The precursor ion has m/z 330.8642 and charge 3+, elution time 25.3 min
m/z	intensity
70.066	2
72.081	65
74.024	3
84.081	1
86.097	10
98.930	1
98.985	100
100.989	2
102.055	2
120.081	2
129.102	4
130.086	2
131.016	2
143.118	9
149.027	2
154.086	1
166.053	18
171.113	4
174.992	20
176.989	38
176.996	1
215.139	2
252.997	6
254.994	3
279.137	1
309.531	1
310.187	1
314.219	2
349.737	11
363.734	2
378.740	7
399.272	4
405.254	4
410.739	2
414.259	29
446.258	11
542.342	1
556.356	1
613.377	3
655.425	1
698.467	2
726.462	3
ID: VAVRKSAIM[Oxidation] (prob. 50%); or AVRKSAIM[Oxidation]V (prob. 25%); or something unlisted (prob. 25%)
Another sequence also explains some of the peaks.
Fragment matches, assuming the first: 72.081 -> imm(V); 84.081 -> imm(K-NH3); 86.097 -> imm(L/I); 102.055 -> y1-CH4SO; 143.118 -> a2; 166.053 -> y1; 171.113 -> b2; 215.139 -> y2-CH4SO; 279.137 -> y2; 309.531 -> prec-CH4SO+++; 378.740 -> y7-CH4SO++; 410.739 -> y7++; 414.259 -> y8-CH4SO++; 446.258 -> y8++

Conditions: The sample under study is from Homo sapiens. Recorded for this sample: strain: HAP1; material: cultured cells; extract: HLA class I immunopeptides (W6/32 immunoprecipitation). No digest: the peptides were measured without adding a protease. Spectra from Q Exactive HF, fragmentation method HCD.